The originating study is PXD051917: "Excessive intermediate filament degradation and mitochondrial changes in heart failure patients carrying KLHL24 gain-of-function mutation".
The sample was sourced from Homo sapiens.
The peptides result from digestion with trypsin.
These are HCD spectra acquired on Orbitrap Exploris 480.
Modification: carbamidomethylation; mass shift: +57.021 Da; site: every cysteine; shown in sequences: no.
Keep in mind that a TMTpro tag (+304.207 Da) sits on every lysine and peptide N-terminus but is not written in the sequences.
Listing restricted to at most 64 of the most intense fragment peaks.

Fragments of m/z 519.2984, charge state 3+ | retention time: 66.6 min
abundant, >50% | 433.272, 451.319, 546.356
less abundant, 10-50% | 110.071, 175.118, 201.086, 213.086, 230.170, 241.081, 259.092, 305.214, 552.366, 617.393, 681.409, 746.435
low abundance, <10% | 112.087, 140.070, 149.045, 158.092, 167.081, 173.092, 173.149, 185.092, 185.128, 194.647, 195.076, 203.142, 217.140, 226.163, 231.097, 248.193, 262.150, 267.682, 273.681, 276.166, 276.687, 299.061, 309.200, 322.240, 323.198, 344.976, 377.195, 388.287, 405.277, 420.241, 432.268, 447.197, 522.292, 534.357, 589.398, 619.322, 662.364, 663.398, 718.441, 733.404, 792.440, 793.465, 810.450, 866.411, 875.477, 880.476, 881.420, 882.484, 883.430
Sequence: QLAEEETK (confident)
Modifications: only the fixed ones; Chemical formula: C55[13C]14H116N12[15N]4O23; Theoretical neutral mass: 1554.8750 Da; Precursor mass error: -1.1 ppm; Matched intensity: 73%; Cleavages seen: 7 of 7; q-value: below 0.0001; From protein: E3 ubiquitin-protein ligase HUWE1 (HUWE1, Q7Z6Z7); Taxon: Homo sapiens; Order not shown by the fragments: none
Ion assignments: 451.319 y1; 226.163 y1^2+; 552.366 y2; 276.687 y2^2+; 681.409 y3; 810.450 y4; 433.272 b1; 546.356 b2; 617.393 b3; 746.435 b4; 875.477 b5; 534.357 y2-18; 267.682 y2-18^2+; 663.398 y3-18; 792.440 y4-18; 405.277 a1; 589.398 a3; 718.441 a4; 173.092 internal AE-28; 185.128 internal LA; 201.086 internal AE; 213.086 internal ET-18; 231.097 internal ET; 241.081 internal EE-18; 259.092 internal EE; 305.214 whole tag